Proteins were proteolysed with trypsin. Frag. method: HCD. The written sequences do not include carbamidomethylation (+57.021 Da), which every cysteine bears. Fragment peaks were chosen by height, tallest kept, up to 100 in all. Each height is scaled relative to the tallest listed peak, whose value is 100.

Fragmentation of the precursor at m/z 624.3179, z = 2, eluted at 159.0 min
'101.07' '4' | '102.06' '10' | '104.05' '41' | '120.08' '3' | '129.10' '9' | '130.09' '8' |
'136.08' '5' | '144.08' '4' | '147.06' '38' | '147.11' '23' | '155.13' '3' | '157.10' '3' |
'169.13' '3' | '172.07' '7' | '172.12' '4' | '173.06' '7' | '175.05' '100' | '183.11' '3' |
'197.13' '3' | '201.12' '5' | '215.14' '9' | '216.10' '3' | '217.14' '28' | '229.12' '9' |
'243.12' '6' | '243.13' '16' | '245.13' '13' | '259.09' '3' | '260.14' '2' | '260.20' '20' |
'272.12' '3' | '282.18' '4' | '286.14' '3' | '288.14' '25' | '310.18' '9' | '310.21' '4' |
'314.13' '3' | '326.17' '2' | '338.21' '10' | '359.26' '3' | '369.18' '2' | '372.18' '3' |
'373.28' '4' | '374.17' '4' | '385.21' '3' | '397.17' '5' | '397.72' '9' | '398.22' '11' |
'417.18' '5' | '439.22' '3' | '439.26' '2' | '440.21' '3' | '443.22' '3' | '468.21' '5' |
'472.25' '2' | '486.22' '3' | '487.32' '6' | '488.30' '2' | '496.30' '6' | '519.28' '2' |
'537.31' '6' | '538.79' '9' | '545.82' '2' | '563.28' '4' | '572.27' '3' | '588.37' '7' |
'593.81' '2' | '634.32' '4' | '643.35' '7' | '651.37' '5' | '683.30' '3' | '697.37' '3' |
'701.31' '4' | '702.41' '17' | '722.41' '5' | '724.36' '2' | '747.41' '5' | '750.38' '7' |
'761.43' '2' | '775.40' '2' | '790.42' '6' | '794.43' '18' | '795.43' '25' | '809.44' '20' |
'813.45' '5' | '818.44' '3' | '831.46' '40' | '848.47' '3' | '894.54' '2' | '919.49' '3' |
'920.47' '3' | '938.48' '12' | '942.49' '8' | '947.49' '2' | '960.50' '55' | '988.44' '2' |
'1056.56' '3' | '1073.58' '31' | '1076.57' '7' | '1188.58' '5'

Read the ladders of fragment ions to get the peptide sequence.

The precursor at m/z 624.3179, charge 2+, has a neutral mass of 1246.621 Da.

Take water plus a proton (19.018) as the start and read the y series from the C-terminus:
y1 147.11: +128.09 = K
y2 260.20: +113.09 = L/I
y3 373.28: +113.08 = L/I
y4 487.32: +114.04 = N
y5 588.37: +101.05 = T
y6 702.41: +114.04 = N
y7 831.46: +129.05 = E
y8 960.50: +129.04 = E
y9 1073.58: +113.08 = L/I
From the final y ion to the full peptide (MH+): 174.05 = a mass that would fit S + S

Stepping through the b ions from the N-terminus, beginning from a proton (1.007):
b(n) 175.05: +174.04 = unidentified residues
b(n) 288.14: +113.09 = L/I
b(n) 417.18: +129.04 = E
b(n) 988.44: +571.26 = unidentified residues
From the last b ion to the whole peptide (MH+, less water): 241.18 = perhaps K + L/I (order unknown)

What the steps support is <174.04>LEENTNLLK; they leave the rest open. L = Leu or Ile.

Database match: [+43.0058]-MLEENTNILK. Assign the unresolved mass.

174.04: [+43.0058]-M, 174.046 by calculation
Its calculated mass is 1246.623 Da, and the precursor gives 1246.621.

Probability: 99%
Annotation:
mz,ion
147.11,y1
260.20,y2
373.28,y3
487.32,y4
588.37,y5
702.41,y6
831.46,y7
960.50,y8
1073.58,y9
175.05,b1
288.14,b2
417.18,b3
988.44,b8
129.10,y1-H2O
130.09,y1-NH3
813.45,y7-H2O
942.49,y8-H2O
1056.56,y9-NH3
147.06,a1
260.14,a2
215.14,internal LE-CO
216.10,internal NT
243.13,internal LE
259.09,internal EE
372.18,internal LEE
443.22,internal NTNI
486.22,internal LEEN
102.06,imm(E)
104.05,imm(M)